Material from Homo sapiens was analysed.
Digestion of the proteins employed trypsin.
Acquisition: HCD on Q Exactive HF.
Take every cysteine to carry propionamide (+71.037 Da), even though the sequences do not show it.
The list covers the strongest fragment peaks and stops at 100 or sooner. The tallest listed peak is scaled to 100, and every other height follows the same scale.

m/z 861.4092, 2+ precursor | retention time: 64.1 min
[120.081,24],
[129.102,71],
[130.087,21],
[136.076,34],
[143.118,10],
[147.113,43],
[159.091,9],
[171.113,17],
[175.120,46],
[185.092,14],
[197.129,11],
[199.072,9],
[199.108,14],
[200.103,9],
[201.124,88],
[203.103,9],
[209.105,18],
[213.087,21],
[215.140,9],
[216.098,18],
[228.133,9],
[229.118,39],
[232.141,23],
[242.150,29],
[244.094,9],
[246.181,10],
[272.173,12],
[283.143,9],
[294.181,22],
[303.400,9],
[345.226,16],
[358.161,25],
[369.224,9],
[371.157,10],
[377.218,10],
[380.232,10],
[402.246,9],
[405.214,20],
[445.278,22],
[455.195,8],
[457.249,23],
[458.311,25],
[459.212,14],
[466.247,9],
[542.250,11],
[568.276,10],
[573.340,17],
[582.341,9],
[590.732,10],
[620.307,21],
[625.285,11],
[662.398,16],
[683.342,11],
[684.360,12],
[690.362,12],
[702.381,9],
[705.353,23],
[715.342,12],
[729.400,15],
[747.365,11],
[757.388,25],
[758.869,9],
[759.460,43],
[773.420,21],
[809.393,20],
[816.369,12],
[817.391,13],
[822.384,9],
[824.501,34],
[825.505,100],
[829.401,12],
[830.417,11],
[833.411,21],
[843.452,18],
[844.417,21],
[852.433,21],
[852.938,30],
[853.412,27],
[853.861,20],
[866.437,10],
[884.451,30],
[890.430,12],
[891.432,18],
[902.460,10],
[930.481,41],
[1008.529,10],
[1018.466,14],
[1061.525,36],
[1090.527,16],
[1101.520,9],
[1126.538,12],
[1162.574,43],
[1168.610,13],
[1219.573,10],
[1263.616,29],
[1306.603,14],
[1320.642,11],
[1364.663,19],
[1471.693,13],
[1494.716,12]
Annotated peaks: 120.081 Imm-F, 129.102 y1-H2O, 130.087 y1-NH3, 147.113 y1, 201.124 a2, 229.118 b2, 246.181 y2, 358.161 b3, 445.278 y4, 459.212 b4, 542.250 b5-H2O, 582.341 y5, 729.400 y6, 747.365 y13++, 843.452 y7, 930.481 y8, 1061.525 y9, 1162.574 y10, 1263.616 y11, 1364.663 y12
Sequence: DIETTTMSNFHAQVK
Conf.: 0.99
Monoisotopic mass: 1720.8090 Da
Explained intensity: 30%
Bonds covered: 12 of 14
From protein: Lysine-specific demethylase RSBN1L (RSBN1L, Q6PCB5)
Position in protein: 436-450
Order not fixed by the main ion series: D1-I2, A12-Q13